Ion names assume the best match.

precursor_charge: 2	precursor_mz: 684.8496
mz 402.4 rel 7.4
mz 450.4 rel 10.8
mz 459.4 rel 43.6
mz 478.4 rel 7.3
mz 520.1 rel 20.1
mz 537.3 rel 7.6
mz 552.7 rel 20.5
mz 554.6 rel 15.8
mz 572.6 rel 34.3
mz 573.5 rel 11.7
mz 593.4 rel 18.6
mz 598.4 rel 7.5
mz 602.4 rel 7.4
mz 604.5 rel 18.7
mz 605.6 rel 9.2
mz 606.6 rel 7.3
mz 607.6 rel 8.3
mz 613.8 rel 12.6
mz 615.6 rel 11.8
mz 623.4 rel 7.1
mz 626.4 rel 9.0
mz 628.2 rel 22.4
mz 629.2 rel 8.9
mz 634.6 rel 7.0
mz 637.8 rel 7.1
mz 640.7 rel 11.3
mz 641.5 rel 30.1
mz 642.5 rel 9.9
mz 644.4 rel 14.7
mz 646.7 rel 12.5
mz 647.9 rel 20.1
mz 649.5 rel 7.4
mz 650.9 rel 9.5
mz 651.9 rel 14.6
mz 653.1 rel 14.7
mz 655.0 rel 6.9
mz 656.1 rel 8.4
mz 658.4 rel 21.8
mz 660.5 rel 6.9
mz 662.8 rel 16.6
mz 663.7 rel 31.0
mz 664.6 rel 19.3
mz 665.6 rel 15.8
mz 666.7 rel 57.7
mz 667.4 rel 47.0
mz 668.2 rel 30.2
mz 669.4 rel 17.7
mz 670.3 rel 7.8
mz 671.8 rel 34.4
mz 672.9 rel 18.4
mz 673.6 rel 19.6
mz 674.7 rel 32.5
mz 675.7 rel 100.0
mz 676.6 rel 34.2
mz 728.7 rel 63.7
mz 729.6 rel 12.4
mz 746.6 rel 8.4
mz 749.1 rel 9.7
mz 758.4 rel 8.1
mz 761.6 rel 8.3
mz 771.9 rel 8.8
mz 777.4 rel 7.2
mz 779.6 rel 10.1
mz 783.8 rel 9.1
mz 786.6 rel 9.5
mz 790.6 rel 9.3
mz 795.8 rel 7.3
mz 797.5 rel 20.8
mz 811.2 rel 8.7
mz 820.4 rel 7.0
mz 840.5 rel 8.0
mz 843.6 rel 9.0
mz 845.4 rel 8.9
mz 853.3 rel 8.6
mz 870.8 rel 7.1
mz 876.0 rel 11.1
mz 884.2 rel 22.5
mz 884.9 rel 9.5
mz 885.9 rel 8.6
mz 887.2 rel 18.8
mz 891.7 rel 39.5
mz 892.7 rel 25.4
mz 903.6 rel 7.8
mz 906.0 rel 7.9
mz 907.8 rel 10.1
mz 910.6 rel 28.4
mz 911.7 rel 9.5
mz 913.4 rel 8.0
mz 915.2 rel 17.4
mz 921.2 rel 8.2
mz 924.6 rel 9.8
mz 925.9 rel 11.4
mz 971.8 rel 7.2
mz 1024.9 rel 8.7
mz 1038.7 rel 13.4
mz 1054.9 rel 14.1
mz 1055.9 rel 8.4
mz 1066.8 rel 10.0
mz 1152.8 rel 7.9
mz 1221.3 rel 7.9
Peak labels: 402.4 [y3], 459.4 [y4], 572.6 [y5], 671.8 [y6], 728.7 [y7], 891.7 [y8], 1054.9 [y9], 649.5 [y12++], 478.4 [b5], 641.5 [b6], 797.5 [b8], 910.6 [b9], 1152.8 [y10-NH3], 623.4 [b6-H2O], 450.4 [a5], 675.7 [prec-H2O++], 573.5 [y5 isotope], 642.5 [b6 isotope], 672.9 [y6 isotope], 729.6 [y7 isotope], 892.7 [y8 isotope], 911.7 [b9 isotope], 1055.9 [y9 isotope]
Interpretation: AAGDYYGVLGVQR [99%]
Modified residues: none
Precursor error: +0.9 ppm
Share of listed intensity explained: 35%
From protein: J domain-containing protein (SELMODRAFT_104568, D8RYK6)
Protein's organism: Selaginella moellendorffii
Precursor neutral mass: 1367.685 Da
Residues whose order the peaks leave open: A2-D4, V11-R13

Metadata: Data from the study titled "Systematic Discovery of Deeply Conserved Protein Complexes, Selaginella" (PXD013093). The sample was sourced from Selaginella moellendorffii. Conditions of this sample: run type: fraction series; material: green tissue; extract: native protein extract, size exclusion chromatography; fraction: SEC fraction 04. The digesting enzyme was trypsin. Source instrument: Orbitrap Fusion Lumos. Fragment m/z values are accurate only to about 0.5.